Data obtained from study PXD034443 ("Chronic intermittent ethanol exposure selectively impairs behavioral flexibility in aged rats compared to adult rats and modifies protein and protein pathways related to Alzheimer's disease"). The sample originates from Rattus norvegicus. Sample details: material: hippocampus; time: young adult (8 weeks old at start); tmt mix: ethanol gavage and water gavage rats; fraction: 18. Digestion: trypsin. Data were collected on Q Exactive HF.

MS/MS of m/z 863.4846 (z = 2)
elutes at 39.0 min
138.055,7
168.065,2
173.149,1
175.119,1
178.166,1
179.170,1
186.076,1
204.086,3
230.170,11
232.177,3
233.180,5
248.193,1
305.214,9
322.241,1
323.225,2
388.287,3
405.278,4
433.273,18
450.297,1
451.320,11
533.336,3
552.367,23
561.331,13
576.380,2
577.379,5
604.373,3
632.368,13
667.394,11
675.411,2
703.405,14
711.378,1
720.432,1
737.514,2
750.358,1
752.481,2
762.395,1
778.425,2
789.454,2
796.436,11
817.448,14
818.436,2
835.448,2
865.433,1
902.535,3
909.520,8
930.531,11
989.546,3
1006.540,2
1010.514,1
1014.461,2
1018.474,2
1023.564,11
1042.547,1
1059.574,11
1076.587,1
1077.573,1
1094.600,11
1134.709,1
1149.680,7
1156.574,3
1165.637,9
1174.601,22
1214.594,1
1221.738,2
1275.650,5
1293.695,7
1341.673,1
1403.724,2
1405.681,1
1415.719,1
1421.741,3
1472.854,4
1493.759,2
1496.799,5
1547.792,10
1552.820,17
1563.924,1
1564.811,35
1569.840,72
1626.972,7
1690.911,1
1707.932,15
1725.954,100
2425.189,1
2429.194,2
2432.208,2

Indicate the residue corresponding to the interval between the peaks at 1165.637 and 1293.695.
Gap 128.058: glutamine (Q), residue mass 128.059.

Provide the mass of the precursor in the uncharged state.
Evaluating 2 × (m/z − 1.00728) gives 1724.955 Da.

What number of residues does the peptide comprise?
10 residues long.

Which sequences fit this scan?
1) [TMTpro]-QQAANLEDTK[TMTpro] | secure, 99%

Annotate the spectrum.
305.214	cleaved tag
405.278	a1
433.273	b1
451.320	y1
533.336	a2
552.367	y2
561.331	b2
604.373	a3
632.368	b3
667.394	y3
675.411	a4
703.405	b4
778.425	y4-H2O
789.454	a5
796.436	y4
817.448	b5
902.535	a6
909.520	y5
930.531	b6
1006.540	y6-NH3
1023.564	y6
1042.547	b7-NH3
1059.574	b7
1076.587	y7-H2O
1077.573	y7-NH3
1094.600	y7
1165.637	y8
1174.601	b8
1275.650	b9
1293.695	y9
1725.954	p